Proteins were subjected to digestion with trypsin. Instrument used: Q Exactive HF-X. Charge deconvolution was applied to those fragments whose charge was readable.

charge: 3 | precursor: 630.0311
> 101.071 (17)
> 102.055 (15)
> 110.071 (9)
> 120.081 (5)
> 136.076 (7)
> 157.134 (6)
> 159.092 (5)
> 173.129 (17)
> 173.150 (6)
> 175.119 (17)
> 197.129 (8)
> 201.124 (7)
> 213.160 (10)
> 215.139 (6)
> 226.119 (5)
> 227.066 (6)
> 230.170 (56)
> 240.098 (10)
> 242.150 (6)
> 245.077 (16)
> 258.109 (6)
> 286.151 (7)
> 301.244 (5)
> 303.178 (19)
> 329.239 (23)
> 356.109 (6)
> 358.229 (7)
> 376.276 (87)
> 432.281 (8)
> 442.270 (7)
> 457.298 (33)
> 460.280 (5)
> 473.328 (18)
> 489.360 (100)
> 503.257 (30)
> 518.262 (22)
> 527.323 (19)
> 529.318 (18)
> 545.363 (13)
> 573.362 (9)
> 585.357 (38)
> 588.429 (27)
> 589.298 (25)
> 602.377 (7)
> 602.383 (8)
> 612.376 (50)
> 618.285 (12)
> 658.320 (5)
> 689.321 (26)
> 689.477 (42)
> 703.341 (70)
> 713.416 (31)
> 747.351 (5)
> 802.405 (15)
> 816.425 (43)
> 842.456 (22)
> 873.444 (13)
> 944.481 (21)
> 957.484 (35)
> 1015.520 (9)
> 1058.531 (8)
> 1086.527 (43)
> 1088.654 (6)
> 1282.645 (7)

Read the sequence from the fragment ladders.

With a charge of 3+, the precursor at m/z 630.0311 amounts to 1887.071 Da as a neutral molecule.

Stepping through the y ions from the C-terminus, beginning from water plus a proton (19.018):
y1 376.276: +357.258 = K(+229.16)
y2 489.360: +113.084 = L/I
y3 588.429: +99.069 = V
y4 689.477: +101.048 = T
What is left from the last y ion to MH+: 1198.60 = an open gap

We read the b series from the N-terminus, starting from a proton (1.007):
b1 329.239: +328.232 = V with the terminal +229.16
b2 457.298: +128.059 = Q
b3 585.357: +128.059 = Q
b4 713.416: +128.059 = Q
b5 842.456: +129.040 = E
b6 957.484: +115.028 = D
b7 1086.527: +129.043 = E

b 1086.527 plus y 689.477 differs from the neutral mass plus two protons by 113.08 = L/I

The matched sequence, [TMT6plex]-VQQQEDEITVLK[TMT6plex], has a theoretical mass of 1887.072 Da. The masses do not tell L from I, so that choice is not read from the ladders.

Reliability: 99%
Identified fragments: y(1) 376.276, y(2) 489.360, y(3) 588.429, y(4) 689.477, b(1) 329.239, b(2) 457.298, b(3) 585.357, b(4) 713.416, b(5) 842.456, b(6) 957.484, b(7) 1086.527, b(9)-H2O 1282.645, a(1) 301.244, a(7) 1058.531, immonium Q 101.071, immonium E 102.055, tag ion 230.170